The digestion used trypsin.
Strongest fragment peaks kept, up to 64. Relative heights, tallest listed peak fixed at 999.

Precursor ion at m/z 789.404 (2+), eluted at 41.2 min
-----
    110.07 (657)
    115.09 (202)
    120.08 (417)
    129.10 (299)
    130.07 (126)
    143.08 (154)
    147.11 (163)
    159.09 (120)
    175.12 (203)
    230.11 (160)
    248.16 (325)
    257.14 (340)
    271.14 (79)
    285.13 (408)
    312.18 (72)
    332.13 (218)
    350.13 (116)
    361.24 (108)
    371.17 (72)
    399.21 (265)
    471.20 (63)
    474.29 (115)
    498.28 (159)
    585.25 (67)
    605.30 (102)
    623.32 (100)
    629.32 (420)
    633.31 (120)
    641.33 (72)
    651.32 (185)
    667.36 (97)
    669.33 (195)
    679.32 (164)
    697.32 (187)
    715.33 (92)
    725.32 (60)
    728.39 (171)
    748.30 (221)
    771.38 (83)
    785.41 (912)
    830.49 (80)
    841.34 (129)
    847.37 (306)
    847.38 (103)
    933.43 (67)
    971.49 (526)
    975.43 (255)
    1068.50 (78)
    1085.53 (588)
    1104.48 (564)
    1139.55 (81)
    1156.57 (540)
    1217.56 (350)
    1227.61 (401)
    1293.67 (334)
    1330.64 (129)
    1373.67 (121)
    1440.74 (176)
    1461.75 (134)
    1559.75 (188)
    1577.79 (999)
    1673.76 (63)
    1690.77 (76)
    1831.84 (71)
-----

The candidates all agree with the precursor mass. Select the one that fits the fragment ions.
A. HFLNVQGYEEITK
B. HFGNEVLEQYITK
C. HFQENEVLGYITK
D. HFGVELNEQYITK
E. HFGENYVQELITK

The answer is HFGENYVQELITK, option E. Matched b and y ions stand at 8 for A, 9 for B, 8 for C, 8 for D and 15 for E.

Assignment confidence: 0.99
Matched peaks: immonium H = 110.07, immonium F = 120.08, y1 = 147.11, y2 = 248.16, a2 = 257.14, b2 = 285.13, y3 = 361.24, b4 = 471.20, b5 = 585.25, b6 = 748.30, y7 = 830.49, b7 = 847.37, b8 = 975.43, b9 = 1104.48, b10 = 1217.56, y11 = 1293.67, b11 = 1330.64, y12 = 1440.74, parent = 1577.79